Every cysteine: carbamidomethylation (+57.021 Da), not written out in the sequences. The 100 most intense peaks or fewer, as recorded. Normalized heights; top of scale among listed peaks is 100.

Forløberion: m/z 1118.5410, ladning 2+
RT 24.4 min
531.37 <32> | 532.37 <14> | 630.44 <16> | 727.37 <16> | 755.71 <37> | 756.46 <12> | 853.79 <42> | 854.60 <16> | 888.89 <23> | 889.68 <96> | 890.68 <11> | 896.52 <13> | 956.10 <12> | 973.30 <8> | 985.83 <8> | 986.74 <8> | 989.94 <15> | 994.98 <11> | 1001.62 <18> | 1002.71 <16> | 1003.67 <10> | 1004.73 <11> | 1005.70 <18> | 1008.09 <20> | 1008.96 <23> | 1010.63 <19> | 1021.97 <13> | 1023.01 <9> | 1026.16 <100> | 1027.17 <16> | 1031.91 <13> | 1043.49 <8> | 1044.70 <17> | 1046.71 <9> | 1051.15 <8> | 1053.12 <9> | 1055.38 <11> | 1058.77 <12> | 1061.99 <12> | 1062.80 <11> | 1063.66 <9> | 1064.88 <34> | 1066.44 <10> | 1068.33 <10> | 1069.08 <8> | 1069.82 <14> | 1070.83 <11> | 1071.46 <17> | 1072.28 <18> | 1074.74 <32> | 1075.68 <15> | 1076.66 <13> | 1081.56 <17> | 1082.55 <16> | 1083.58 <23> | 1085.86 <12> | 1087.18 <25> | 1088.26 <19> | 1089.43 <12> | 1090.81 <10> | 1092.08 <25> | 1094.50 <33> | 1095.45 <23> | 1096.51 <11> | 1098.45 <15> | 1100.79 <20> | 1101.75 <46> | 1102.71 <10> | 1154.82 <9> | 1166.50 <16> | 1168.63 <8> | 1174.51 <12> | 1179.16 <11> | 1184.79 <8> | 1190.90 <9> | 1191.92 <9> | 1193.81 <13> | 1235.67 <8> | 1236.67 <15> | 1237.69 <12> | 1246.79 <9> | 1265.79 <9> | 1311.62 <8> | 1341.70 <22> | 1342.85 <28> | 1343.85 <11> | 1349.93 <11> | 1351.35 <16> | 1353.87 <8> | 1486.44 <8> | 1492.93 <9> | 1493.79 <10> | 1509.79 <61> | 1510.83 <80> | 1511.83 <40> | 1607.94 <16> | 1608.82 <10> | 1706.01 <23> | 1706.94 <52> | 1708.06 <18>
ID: ADTGDAPVPAPAGDQKDVPASEK
Confidence: high
PTMs: none
Monoisotopic mass: 2235.0655 Da
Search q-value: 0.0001
Protein match: Nucleobindin-1 (Nucb1, Q63083)
Position in protein: 420-442
Organism: Rattus norvegicus
Measured neutral mass: 2235.067 Da
Residues the ladder does not order: A1-V8, P9-A10, P11-D14, Q15-D17, V18-K23
Fragment annotation: y_5 or b_6 at 531.37 | y_6 at 630.44 | b_8 at 727.37 | y_15 2+ at 755.71 | y_17 2+ or b_18 2+ at 853.79 | y_9 at 1001.62 | b_14 at 1235.67 | y_13 at 1341.70 | y_15 at 1509.79 | y_17 or b_18 at 1706.01

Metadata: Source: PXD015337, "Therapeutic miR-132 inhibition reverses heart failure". Taxon: Rattus norvegicus. Experimental condition: material: neonatal rat cardiomyocytes, membrane protein fraction. Proteolysis was carried out with trypsin. The spectra were recorded on Orbitrap Fusion Lumos. The fragment scans are low resolution (about ±0.5 m/z).